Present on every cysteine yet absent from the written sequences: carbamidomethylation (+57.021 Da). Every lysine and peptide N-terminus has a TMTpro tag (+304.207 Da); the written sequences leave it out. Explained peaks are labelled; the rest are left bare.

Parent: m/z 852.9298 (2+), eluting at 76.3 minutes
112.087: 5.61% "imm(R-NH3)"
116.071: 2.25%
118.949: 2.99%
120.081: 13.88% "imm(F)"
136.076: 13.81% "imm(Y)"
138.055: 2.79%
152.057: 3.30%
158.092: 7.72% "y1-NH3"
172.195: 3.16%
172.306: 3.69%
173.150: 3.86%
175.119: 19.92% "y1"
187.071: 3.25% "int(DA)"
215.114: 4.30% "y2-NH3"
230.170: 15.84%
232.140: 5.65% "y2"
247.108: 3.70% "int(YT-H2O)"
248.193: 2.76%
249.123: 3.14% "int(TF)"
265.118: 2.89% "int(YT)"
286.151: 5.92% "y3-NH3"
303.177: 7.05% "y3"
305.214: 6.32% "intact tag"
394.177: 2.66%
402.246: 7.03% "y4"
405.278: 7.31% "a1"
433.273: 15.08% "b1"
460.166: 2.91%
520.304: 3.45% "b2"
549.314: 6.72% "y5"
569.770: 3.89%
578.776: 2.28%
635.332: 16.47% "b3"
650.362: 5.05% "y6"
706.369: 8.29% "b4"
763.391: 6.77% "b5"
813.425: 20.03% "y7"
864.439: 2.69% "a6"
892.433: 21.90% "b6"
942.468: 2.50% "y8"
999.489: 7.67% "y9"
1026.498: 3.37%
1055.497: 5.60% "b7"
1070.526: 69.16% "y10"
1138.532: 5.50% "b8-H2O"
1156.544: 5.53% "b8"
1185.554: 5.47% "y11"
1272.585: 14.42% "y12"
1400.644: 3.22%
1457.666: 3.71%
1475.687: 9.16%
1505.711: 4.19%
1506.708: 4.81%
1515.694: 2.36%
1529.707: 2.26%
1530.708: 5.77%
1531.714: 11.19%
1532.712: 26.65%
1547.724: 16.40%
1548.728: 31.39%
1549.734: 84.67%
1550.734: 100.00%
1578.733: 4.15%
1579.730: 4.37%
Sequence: QSDAGEYTFVAGR (confidence 99%)
Elemental formula: C68[13C]7H114N18[15N]2O25
Intensity explained: 48%
Bond coverage: 12 of 12

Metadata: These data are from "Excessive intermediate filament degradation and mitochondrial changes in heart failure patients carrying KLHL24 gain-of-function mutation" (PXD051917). Sampled organism(s): Homo sapiens. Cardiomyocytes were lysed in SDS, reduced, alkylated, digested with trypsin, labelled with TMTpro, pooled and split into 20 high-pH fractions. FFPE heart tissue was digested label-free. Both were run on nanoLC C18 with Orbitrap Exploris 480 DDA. For digestion, trypsin was used. Data were collected with HCD fragmentation on Orbitrap Exploris 480.